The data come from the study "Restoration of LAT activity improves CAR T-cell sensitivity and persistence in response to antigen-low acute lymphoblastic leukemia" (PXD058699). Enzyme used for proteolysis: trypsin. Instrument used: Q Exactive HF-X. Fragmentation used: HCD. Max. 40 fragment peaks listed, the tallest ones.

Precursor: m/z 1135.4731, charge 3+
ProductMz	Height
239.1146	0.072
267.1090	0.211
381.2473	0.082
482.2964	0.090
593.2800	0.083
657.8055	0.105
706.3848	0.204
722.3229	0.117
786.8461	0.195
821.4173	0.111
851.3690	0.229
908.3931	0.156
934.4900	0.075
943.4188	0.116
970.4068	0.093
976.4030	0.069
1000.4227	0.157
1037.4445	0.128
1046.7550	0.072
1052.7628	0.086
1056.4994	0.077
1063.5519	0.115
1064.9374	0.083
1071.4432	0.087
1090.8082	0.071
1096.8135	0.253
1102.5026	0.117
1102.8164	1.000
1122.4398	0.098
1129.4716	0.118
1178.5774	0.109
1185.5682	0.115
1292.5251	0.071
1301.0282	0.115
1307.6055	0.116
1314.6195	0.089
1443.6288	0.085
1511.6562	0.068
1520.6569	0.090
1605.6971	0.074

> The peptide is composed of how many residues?
27 residues long.

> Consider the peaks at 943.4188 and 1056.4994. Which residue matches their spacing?
The gap equals 113.0806 and corresponds to leucine or isoleucine (L/I), which has a residue mass of 113.0841.

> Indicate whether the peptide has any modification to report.
Yes. What should be reported: a heavy SILAC label on R6, phosphorylation on S15 and a SILAC label on K27.

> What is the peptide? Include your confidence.
1) HEEQQR(+6.02)ELEEEEENS(+79.97)DEDELDSHTMVK(+4.03) (99%)

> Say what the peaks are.
239.1146: a2
267.1090: b2
381.2473: y3
482.2964: y4
593.2800: b9(2+)
657.8055: b10(2+)
706.3848: y6
722.3229: b11(2+)
786.8461: b12(2+)
821.4173: y7
851.3690: b13(2+)
908.3931: b14(2+)
934.4900: y8
943.4188: b7
1000.4227: b16-H3PO4(2+)
1056.4994: b8
1063.5519: y9
1064.9374: b17-H3PO4(2+)
1102.8164: precursor-H3PO4(3+)
1122.4398: b18-H3PO4(2+)
1129.4716: precursor-H2O(3+)
1178.5774: y10
1185.5682: b9
1292.5251: b20(2+)
1301.0282: b21-H3PO4(2+)
1307.6055: y11
1314.6195: b10
1443.6288: b11
1520.6569: y25-H3PO4(2+)
1605.6971: y14-H3PO4

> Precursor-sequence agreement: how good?
Calculation gives m/z 1135.4712, hence an error of +1.7 ppm.

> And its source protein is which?
Serine/threonine-protein kinase 3 (STK3, Q13188), residues 302 to 328.